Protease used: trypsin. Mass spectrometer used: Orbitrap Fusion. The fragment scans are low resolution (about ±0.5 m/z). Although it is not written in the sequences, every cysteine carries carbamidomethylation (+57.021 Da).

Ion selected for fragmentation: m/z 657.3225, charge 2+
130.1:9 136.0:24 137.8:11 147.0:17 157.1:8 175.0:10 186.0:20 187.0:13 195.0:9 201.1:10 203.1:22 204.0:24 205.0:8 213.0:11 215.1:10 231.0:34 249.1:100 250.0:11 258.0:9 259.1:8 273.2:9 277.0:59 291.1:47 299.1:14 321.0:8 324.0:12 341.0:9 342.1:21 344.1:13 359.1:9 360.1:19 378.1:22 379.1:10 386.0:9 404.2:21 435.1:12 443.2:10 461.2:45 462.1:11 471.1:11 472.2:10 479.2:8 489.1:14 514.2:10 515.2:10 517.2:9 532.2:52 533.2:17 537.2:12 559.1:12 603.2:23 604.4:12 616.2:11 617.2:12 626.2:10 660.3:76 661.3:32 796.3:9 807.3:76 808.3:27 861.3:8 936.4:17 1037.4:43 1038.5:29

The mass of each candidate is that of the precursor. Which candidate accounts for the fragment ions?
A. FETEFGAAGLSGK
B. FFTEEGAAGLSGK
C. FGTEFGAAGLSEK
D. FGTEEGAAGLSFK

Pick A, FETEFGAAGLSGK. b and y ions matched: 13 for A, 8 for B, 6 for C and 3 for D.

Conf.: firm
Assigned peaks: 147.0 [y1 +K], 204.0 [y2 +G], 291.1 [y3 +S], 404.2 [y4 +L], 461.2 [y5 +G], 532.2 [y6 +A], 603.2 [y7 +A], 660.3 [y8 +G], 807.3 [y9 +F], 936.4 [y10 +E], 1037.4 [y11 +T], 277.0 [b2 +FE], 378.1 [b3 +T], 186.0 [y2-H2O], 443.2 [y5-H2O], 514.2 [y6-H2O], 515.2 [y6-NH3], 360.1 [b3-H2O], 489.1 [b4-H2O], 249.1 [a2], 479.2 [a4], 626.2 [a5], 462.1 [y5 13C], 533.2 [y6 13C], 661.3 [y8 13C], 808.3 [y9 13C], 1038.5 [y11 13C]